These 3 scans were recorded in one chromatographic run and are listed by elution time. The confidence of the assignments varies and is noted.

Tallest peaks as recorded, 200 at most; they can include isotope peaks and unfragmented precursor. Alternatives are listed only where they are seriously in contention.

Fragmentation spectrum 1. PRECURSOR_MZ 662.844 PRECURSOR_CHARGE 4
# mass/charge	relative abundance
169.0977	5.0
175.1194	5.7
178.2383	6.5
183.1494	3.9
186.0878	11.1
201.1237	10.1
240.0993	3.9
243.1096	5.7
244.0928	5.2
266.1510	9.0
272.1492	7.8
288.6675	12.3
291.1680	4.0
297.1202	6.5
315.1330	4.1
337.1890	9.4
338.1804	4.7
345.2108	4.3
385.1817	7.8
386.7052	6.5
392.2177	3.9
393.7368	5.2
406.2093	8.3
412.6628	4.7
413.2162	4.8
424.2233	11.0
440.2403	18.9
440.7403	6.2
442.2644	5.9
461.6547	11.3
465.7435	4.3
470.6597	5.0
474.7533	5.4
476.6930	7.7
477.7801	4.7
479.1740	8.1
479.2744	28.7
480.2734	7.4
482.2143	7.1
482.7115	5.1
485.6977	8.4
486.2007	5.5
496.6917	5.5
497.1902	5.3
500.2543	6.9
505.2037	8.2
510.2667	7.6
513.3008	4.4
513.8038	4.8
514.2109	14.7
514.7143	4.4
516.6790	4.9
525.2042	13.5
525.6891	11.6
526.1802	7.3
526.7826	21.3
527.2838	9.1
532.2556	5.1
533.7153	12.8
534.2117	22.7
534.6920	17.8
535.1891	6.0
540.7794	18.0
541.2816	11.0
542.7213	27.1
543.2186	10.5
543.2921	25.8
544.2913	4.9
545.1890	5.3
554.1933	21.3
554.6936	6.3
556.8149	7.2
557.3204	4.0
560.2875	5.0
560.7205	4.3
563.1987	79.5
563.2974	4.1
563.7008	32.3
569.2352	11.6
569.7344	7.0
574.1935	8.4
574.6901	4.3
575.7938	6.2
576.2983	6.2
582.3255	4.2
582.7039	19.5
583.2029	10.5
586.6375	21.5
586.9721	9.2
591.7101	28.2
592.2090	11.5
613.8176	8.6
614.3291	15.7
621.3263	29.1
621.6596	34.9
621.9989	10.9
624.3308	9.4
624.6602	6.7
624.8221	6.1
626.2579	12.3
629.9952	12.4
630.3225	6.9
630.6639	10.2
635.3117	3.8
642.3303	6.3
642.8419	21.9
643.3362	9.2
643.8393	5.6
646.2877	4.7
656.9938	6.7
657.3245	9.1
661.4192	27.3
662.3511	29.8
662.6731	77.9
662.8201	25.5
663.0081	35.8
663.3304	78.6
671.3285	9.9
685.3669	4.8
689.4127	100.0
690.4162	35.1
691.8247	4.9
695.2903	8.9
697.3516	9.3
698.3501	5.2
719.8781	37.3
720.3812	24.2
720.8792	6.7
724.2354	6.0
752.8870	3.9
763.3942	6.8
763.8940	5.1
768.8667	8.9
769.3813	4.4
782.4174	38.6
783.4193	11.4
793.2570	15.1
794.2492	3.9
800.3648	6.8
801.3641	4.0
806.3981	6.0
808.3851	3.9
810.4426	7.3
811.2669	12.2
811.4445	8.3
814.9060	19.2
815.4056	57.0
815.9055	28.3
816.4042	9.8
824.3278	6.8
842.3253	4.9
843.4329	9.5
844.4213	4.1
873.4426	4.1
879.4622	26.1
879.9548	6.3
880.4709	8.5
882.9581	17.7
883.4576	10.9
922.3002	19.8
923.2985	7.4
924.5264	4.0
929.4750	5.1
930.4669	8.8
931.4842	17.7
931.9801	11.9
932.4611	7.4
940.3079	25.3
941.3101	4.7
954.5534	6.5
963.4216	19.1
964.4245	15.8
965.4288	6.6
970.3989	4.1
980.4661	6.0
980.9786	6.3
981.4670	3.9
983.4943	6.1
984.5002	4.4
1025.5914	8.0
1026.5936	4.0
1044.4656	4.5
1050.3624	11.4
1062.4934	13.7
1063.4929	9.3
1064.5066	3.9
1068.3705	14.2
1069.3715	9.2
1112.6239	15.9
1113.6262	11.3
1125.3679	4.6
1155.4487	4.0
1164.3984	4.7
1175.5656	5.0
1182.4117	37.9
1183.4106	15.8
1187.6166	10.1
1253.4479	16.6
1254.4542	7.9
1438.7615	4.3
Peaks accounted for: 175.1194 y1 +R, 543.2921 y5, 272.1492 y5(2+), 614.3291 y6 +A, 685.3669 y7 +A, 782.4174 y8 +P, 879.4622 y9 +P, 440.2403 y9(2+), 691.8247 y14(2+), 768.8667 y16(2+) +PG, 980.4661 y21(2+), 479.2744 b5, 288.6675 b6(2+) +P, 689.4127 b7 +L, 345.2108 b7(2+), 393.7368 b8(2+) +P, 442.2644 b9(2+) +P, 954.5534 b10 +A, 477.7801 b10(2+), 1025.5914 b11 +A, 513.3008 b11(2+), 1112.6239 b12 +S, 556.8149 b12(2+), 474.7533 y10-98(2+), 510.2667 y11-98(2+), 1187.6166 y13-98, 642.8419 y14-98(2+), 1438.7615 y16-98, 719.8781 y16-98(2+), 763.3942 y17-98(2+), 882.9581 y20-98(2+), 931.4842 y21-98(2+), 661.4192 a7, 883.4576 prec(3+), 266.1510 int APP, 337.1890 int PPAA, 424.2233 int PPAAS, 440.7403 y9(2+)+i, 480.2734 b5+i, 513.8038 b11(2+)+i, 544.2913 y5+i, 557.3204 b12(2+)+i, 690.4162 b7+i, 720.3812 y16-98(2+)+i, 720.8792 y16-98(2+)+2i, 763.8940 y17-98(2+)+i, 783.4193 y8+i, 880.4709 y9+i, 931.9801 y21-98(2+)+i, 1026.5936 b11+i, 1113.6262 b12+i
Candidates, best first:
1. RAPPGPLPPAASPGPPAAS(ph)PPAAPSSPR: very high, 99%
Likely also present: DIKPENLLVYEHQDGSK [z=3] - 291.1680 y3, 697.3516 b6, 810.4426 b7, 963.4216 y8, 1062.4934 y9, 1175.5656 y10

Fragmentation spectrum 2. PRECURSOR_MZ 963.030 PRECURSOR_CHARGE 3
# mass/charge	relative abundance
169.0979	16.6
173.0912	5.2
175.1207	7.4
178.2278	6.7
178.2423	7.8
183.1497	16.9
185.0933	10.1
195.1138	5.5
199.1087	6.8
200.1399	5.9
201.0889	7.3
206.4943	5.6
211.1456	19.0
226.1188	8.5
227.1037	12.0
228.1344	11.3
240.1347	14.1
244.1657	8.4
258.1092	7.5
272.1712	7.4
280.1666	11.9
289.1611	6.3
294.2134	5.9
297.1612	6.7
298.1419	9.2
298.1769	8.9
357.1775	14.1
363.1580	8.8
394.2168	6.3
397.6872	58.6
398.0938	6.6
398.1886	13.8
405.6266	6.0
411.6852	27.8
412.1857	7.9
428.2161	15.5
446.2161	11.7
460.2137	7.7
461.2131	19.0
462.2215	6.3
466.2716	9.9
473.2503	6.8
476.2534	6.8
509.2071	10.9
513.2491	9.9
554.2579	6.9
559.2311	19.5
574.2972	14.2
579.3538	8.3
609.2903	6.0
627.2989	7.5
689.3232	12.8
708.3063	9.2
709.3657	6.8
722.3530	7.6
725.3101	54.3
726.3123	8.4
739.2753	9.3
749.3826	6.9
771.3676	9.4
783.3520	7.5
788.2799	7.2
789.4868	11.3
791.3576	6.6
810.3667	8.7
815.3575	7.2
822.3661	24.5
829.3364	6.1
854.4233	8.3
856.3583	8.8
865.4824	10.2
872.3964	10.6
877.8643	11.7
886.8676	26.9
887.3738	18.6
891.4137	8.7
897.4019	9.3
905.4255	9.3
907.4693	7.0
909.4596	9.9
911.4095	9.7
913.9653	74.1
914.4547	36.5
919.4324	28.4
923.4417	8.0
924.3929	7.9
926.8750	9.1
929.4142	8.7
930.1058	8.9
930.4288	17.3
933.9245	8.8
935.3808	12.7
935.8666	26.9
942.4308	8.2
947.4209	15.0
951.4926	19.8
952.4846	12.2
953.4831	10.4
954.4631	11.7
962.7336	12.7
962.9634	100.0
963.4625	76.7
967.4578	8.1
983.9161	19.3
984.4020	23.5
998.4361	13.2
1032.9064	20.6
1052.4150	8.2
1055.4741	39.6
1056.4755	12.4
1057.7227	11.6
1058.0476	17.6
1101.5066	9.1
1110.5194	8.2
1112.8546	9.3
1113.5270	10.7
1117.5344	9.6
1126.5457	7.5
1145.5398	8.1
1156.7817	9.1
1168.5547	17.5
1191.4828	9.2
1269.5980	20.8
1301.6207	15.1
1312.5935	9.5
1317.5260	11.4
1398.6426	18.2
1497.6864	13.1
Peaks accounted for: 175.1207 y1 +R, 461.2131 y5, 574.2972 y6 +L, 689.3232 y7 +D, 947.4209 y9 +EE, 1191.4828 y11 +ED, 788.2799 y14(2+) +C(cam)GS(ph), 935.8666 y17(2+) +PPT, 1032.9064 y19(2+) +PP, 559.2311 b4, 509.2071 b8(2+), 929.4142 y9-18, 1317.5260 y13-98, 739.2753 y14-98(2+), 886.8676 y17-98(2+), 935.3808 y18-98(2+), 983.9161 y19-98(2+), 725.3101 b6-98, 363.1580 b6-98(2+), 822.3661 b7-98, 411.6852 b7-98(2+), 919.4324 b8-98, 460.2137 b8-98(2+), 1113.5270 b10-98, 228.1344 int LGG, 412.1857 b7-98(2+)+i, 726.3123 b6-98+i, 887.3738 y17-98(2+)+i
Candidates, best first:
1. (ac)-MDRNPS(ph)PPPPTC(cam)GS(ph)EDEEDLGGGDR: high, 95%

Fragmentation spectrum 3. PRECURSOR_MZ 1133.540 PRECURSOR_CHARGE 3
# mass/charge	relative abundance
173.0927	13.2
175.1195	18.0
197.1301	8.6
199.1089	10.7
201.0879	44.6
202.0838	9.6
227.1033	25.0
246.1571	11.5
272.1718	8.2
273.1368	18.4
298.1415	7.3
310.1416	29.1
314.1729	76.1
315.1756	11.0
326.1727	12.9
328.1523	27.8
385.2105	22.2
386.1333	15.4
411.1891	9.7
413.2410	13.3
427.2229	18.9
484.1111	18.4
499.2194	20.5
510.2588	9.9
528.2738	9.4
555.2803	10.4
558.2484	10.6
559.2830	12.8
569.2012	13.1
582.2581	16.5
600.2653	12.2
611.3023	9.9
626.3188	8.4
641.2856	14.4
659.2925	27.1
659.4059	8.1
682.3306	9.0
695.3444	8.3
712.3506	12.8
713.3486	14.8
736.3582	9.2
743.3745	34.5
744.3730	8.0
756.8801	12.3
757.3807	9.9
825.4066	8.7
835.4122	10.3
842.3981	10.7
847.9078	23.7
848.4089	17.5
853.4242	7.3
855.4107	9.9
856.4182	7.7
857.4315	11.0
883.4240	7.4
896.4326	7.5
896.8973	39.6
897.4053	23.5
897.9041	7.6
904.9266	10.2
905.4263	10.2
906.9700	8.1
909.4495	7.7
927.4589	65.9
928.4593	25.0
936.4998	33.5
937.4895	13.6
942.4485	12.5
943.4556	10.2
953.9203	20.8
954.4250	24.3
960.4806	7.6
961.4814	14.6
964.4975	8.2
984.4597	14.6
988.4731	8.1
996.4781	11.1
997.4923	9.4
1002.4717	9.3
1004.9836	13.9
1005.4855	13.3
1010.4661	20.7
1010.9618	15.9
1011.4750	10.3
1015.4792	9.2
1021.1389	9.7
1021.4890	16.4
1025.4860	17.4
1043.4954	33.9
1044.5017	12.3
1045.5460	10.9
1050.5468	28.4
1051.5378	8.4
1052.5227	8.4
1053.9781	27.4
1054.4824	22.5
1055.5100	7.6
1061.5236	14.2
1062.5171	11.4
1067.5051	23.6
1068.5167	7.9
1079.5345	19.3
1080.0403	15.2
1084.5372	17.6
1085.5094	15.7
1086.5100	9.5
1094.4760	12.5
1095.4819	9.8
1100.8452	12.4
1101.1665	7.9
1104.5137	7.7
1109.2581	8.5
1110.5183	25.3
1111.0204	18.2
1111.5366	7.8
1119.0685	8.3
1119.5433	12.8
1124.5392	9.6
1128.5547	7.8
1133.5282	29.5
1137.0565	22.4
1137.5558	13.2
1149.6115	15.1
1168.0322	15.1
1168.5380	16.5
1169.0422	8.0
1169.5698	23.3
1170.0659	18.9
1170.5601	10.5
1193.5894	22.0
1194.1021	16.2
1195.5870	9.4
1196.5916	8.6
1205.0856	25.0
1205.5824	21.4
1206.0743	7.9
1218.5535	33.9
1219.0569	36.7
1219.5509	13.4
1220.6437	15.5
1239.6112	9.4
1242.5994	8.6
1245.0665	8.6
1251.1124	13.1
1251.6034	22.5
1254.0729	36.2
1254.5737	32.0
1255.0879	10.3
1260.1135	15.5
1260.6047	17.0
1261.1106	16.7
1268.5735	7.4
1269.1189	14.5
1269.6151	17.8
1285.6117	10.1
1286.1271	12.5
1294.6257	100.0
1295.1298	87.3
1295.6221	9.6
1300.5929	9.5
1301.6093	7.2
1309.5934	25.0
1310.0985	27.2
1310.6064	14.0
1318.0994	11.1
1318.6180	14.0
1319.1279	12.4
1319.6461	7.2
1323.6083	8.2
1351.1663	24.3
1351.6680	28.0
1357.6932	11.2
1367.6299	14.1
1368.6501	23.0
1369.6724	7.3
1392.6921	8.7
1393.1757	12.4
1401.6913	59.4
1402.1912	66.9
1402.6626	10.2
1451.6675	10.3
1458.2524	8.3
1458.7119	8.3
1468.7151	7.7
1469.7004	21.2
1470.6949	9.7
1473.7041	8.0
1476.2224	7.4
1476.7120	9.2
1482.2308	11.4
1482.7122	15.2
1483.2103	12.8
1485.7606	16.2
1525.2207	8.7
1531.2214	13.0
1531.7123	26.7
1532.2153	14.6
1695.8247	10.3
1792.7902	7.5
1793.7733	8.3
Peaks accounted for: 175.1195 y1 +R, 936.4998 y9, 1050.5468 y10 +N, 1149.6115 y11 +V, 1220.6437 y12 +A, 1357.6932 y13 +H, 1485.7606 y14 +Q, 743.3745 y14(2+), 857.4315 y16(2+) +LD, 906.9700 y17(2+) +V, 964.4975 y18(2+) +D, 1079.5345 y20(2+) +TE, 1137.0565 y21(2+) +D, 1193.5894 y22(2+) +I, 1251.1124 y23(2+) +D, 1294.6257 y24(2+) +S, 1351.1663 y25(2+) +I, 1401.6913 y26(2+) +T, 1458.2524 y27(2+) +I, 1104.5137 y30(3+) +NS(ph)D, 202.0838 b2 +SN, 484.1111 b4 +S(ph)D, 1468.7151 y14-17, 1128.5547 y21-17(2+), 1242.5994 y23-17(2+), 1285.6117 y24-18(2+), 1392.6921 y26-18(2+), 1393.1757 y26-17(2+), 386.1333 b4-98, 499.2194 b5-98, 600.2653 b6-98, 713.3486 b7-98, 1367.6299 b26-98(2+), 1100.8452 prec-98(3+), 1133.5282 prec(3+), 1080.0403 y20(2+)+i, 1137.5558 y21(2+)+i, 1251.6034 y23(2+)+i, 1295.1298 y24(2+)+i, 1295.6221 y24(2+)+2i, 1351.6680 y25(2+)+i, 1402.1912 y26(2+)+i
Candidates, best first:
1. SNS(ph)DITISDIDTEDVLDQHAVNPNTGAALHR: moderate, 65%
2. S(ph)NSDITISDIDTEDVLDQHAVNPNTGAALHR: very low, 25%
The site of the modification is ambiguous.

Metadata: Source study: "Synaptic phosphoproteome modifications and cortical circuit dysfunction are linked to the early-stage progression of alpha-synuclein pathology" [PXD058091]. The origin of the sample is Mus musculus. Experimental condition: strain: C57; material: sensorimotor cortex homogenate; treatment: alpha-synuclein preformed fibrils; time: 3 months post-injection; extract: phosphopeptide enrichment (PolyMAC). The sample was digested using trypsin. Peptides were fragmented with HCD and the spectra were recorded on Orbitrap Fusion Lumos.